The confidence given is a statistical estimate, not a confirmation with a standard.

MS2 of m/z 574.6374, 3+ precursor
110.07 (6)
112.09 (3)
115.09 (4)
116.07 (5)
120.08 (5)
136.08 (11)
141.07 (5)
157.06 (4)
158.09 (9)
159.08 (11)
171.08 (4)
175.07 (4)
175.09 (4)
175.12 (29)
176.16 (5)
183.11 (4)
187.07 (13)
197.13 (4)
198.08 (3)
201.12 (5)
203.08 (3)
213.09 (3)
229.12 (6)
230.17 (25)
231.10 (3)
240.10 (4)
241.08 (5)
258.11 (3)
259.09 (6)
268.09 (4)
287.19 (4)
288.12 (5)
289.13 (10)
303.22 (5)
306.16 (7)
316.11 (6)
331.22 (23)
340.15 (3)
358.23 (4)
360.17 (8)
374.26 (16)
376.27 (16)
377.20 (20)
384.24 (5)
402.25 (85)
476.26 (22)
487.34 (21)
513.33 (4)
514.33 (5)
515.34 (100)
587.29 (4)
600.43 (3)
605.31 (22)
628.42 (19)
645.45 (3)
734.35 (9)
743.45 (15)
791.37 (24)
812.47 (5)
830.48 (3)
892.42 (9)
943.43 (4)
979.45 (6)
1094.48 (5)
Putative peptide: [TMT6plex]-TALIN[Deamidated]STGEEVAMR, almost certain, 99%
Mods: a TMT 6/10/11-plex tag on the N-terminus and deamidation on N5; Chemical formula: C69[13C]4H125N18[15N]O26S; Monoisotopic mass: 1720.8868 Da; Protein match: Prelamin-A/C (LMNA, P02545); Residues: 528-541; Species: Homo sapiens; Neutral mass: 1720.890 Da; Stretches of unproven order: none
Assigned peaks: [(175.12, "y1"), (306.16, "y2"), (377.20, "y3"), (476.26, "y4"), (605.31, "y5"), (734.35, "y6"), (791.37, "y7"), (892.42, "y8"), (979.45, "y9"), (1094.48, "y10"), (331.22, "b1"), (402.25, "b2"), (515.34, "b3"), (628.42, "b4"), (743.45, "b5"), (830.48, "b6"), (158.09, "y1-NH3"), (289.13, "y2-NH3"), (360.17, "y3-NH3"), (587.29, "y5-H2O"), (384.24, "b2-H2O"), (812.47, "b6-H2O"), (303.22, "a1"), (374.26, "a2"), (487.34, "a3"), (600.43, "a4"), (141.07, "int. TG-H2O"), (159.08, "int. TG"), (175.09, "int. AM-CO"), (187.07, "int. GE"), (201.12, "int. IN[Deamidated]-CO"), (203.08, "int. AM"), (229.12, "int. IN[Deamidated]"), (231.10, "int. EE-CO"), (241.08, "int. EE-H2O"), (259.09, "int. EE"), (288.12, "int. TGE"), (316.11, "int. GEE"), (112.09, "immonium R-NH3"), (230.17, "cleaved tag")]

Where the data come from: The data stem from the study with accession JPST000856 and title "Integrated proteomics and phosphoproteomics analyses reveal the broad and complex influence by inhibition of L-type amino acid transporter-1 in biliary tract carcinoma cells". The sample was obtained from Homo sapiens. Recorded for this sample: strain: KKU-100; material: biliary tract cancer cells; extract: whole proteome. The proteins were cleaved with trypsin. Instrument for these spectra: Q Exactive.